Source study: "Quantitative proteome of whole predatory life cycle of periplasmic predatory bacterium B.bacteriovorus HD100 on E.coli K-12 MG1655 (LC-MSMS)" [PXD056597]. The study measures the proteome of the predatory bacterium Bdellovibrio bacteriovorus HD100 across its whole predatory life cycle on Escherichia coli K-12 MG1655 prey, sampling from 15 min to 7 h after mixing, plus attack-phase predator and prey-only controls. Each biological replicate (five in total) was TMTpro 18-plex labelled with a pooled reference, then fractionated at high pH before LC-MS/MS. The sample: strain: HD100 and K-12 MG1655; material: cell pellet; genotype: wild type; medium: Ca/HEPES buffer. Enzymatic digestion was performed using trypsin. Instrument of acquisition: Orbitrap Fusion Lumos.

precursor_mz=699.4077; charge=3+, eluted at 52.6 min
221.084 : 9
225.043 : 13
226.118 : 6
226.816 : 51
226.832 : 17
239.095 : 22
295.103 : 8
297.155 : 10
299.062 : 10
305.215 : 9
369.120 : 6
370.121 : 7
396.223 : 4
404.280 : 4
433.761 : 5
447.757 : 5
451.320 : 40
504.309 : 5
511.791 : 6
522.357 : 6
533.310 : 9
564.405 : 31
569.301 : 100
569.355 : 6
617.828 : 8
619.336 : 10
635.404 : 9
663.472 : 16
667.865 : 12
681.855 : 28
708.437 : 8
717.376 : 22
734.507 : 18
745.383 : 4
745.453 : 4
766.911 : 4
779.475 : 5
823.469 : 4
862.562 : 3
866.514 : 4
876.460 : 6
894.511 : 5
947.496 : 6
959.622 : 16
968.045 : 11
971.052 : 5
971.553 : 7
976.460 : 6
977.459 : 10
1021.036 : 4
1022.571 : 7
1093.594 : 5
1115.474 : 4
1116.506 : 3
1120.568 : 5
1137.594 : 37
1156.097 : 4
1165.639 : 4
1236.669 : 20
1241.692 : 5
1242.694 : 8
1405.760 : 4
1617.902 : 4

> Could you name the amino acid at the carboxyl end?
K (lysine).

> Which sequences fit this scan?
[TMTpro]-RAQYAQDPQAVLK[TMTpro], probability 99%

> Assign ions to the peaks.
569.301 b7 2+; 451.320 y1; 1137.594 b7; 564.405 y2; 681.855 b9 2+; 717.376 b10 2+; 734.507 y4; 959.622 y6; 663.472 y3; 297.155 internal PQA; 305.215 intact tag; 617.828 b8 2+; 1022.571 b6; 226.118 internal PQ; 511.791 b6 2+; 894.511 b5; 1120.568 b7-NH3; 447.757 b5 2+; 766.911 b11 2+; 1617.902 y12-H2O; 823.469 b4; 396.223 internal PQAV; 866.514 a5; 862.562 y5
Probable second peptide in the scan: [TMTpro]-AQDAWAK[TMTpro] (2+), giving 504.309 b2; 522.357 y2; 619.336 b3; 708.437 y3; 779.475 y4; 947.496 b6